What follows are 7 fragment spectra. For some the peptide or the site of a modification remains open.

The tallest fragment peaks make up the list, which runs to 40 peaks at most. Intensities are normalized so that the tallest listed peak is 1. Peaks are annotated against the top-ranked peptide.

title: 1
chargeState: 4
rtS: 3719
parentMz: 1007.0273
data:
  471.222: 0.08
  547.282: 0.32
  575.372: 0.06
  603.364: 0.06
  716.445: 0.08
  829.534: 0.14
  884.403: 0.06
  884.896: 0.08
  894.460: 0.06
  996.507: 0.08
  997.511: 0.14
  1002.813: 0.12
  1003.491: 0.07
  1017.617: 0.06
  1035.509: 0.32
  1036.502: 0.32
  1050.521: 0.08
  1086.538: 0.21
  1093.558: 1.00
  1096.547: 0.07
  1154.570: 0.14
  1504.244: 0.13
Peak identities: y9 = 1093.558, y9++ = 547.282, y18++ = 1035.509, y20++ = 1154.570, b8 = 829.534, y8 isotope = 997.511, y8 = 996.507, b7 = 716.445, b10 = 1017.617, b6 = 603.364, a6 = 575.372
Likeliest peptide: GVPVLHLISTPFPAVWHTPADTEVNLHPPTVHNLC(cam)R as its M+3 isotope, probability 35%; else GVPVLHLISTPFPAVWHTPADTEVN(deam)LHPPTVHNLC(cam)R as its M+2 isotope, probability 25%

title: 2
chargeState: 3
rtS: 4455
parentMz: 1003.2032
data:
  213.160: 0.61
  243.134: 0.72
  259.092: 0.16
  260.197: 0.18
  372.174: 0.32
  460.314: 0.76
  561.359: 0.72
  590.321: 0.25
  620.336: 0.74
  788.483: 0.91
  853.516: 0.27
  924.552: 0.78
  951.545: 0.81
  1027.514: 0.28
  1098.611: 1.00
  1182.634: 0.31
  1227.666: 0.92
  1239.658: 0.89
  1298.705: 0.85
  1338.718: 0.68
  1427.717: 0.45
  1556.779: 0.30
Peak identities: y9 = 1098.611, y10 = 1227.666, y7 = 788.483, b11 = 1239.658, y11 = 1298.705, y8 = 951.545, b8 = 924.552, y4 = 460.314, b11++ = 620.336, internal-LE = 243.134, y5 = 561.359, b12 = 1338.718, b2 = 213.160, y12 = 1427.717, internal-LEE = 372.174, b10 = 1182.634, y13 = 1556.779, b7 = 853.516, y2 = 260.197, internal-EE = 259.092
Likeliest peptide: LVINK(cam)DLAEEGVLEEAEFYNITSLIK, probability 45%; else LVINKD(cam)LAEEGVLEEAEFYNITSLIK, probability 25%

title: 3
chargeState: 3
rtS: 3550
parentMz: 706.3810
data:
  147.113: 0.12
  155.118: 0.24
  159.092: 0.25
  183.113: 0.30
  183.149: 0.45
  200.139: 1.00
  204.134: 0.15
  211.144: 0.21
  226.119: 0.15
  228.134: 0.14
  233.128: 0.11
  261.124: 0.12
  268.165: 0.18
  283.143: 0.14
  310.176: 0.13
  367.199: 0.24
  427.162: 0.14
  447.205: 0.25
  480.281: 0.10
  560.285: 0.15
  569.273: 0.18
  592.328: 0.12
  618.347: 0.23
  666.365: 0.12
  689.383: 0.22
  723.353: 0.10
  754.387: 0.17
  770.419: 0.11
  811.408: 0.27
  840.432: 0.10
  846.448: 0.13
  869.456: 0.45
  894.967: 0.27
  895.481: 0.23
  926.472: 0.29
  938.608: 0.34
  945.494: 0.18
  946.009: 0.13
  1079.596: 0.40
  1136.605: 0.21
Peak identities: no assignments
Likeliest peptide: no confident match

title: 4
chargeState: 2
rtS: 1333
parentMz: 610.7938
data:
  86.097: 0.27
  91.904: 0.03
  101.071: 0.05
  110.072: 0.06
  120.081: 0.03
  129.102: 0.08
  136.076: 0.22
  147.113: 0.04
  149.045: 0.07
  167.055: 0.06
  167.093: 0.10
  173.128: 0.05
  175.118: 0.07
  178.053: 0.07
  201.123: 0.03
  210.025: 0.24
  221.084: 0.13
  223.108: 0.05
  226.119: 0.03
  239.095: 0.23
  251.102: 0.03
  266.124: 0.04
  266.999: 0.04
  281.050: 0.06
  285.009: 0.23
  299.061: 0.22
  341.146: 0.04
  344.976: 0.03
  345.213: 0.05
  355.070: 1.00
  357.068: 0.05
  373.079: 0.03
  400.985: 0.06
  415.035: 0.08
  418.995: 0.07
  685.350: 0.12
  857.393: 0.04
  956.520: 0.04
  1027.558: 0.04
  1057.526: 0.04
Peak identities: imm. L/I = 86.097, imm. Y = 136.076, y6 = 685.350, y1-H2O = 129.102, a2 = 223.108, y3 = 345.213, y7 = 857.393, internal-PEN = 341.146, y1 = 147.113, b2 = 251.102
Likeliest peptide: YSLD(cam)PENPTK, probability 75%

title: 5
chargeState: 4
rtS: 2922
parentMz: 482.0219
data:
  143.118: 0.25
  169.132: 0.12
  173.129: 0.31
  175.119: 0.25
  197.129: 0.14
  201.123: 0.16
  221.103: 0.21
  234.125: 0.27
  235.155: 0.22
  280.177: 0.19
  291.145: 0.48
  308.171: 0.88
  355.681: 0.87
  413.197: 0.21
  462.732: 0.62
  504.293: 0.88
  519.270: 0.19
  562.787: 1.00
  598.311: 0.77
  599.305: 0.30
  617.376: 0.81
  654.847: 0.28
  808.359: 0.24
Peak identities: y9++ = 562.787, b4 = 504.293, b2 = 308.171, y5++ = 355.681, b5 = 617.376, y10++ = 598.311, y7++ = 462.732, internal-SI-CO = 173.129, y11++ = 654.847, y1 = 175.119, a1 = 143.118, y6-NH3 = 808.359, y6++ = 413.197, y8++ = 519.270, a2 = 280.177, internal-SI = 201.123, internal-PV = 197.129, internal-PV-CO = 169.132
Likeliest peptide: (cam)-LHPVILASIVDSYERR, probability 50%; else LH(cam)PVILASIVDSYERR, probability 25%

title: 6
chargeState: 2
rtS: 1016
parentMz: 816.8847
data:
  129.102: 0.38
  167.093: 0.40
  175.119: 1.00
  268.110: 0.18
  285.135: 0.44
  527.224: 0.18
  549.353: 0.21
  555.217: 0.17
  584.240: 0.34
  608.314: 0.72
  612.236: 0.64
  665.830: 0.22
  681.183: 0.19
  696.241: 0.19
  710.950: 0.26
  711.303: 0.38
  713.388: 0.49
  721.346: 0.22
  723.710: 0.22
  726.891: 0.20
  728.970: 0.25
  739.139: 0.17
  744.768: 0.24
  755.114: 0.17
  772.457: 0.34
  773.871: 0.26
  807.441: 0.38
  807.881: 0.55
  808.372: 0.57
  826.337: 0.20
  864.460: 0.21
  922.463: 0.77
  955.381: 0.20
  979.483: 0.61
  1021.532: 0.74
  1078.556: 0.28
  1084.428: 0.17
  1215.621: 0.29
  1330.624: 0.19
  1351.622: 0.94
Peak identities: y1 = 175.119, y7 = 922.463, y8 = 1021.532, y9++ = 608.314, b5 = 612.236, parent-NH3++ = 808.372, parent-H2O++ = 807.881, b6 = 711.303, y6 = 807.441, y9 = 1215.621, y10++ = 665.830, y11-NH3++ = 721.346, y4 = 549.353, b7 = 826.337, b8 = 955.381, y10 = 1330.624, b9 = 1084.428
Likeliest peptide: SSQDH(cam)VDEEVFKR, probability 70%

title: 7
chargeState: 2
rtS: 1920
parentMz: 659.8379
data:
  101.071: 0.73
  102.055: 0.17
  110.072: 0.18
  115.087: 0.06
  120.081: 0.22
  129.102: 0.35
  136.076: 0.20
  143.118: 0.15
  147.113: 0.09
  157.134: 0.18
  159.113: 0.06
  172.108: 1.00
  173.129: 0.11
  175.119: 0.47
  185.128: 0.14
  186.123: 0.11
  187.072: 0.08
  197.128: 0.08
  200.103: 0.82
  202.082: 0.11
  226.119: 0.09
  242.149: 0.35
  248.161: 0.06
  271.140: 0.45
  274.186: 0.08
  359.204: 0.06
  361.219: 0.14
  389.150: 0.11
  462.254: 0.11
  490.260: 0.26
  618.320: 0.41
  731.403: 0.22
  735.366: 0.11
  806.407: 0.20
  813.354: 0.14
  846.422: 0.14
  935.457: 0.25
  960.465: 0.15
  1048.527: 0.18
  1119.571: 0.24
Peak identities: a2 = 172.108, b2 = 200.103, a1 = 101.071, b3 = 271.140, y1-H2O = 129.102, y8 = 935.457, y10 = 1119.571, y7 = 806.407, internal-AL-CO = 157.134, y9 = 1048.527, imm. E = 102.055, internal-AL = 185.128, y6 = 735.366, internal-C(cam)LD = 389.150, y4 = 462.254, y1 = 147.113, y2 = 248.161
Likeliest peptide: (cam)-AAALEAC(cam)LDVTK, probability 65%

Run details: Species sampled: Homo sapiens. The study asks how SIRT6 and the anaphase-promoting complex (APC/C) regulate each other during mitosis. HEK293T cells stably expressing FLAG-tagged SIRT6 or an empty vector were arrested in mitosis with paclitaxel, and anti-FLAG immunoprecipitates were analysed by affinity purification mass spectrometry to find SIRT6 interaction partners. Recorded for this sample: strain: HEK293T; material: cells; treatment: paclitaxel (mitotic arrest); time: mitosis; medium: DMEM with 10% fetal bovine serum; extract: anti-FLAG immunoprecipitation, in-gel digest. The protease here was trypsin. Mass spectrometer: Q Exactive HF. Fragmentation method: HCD.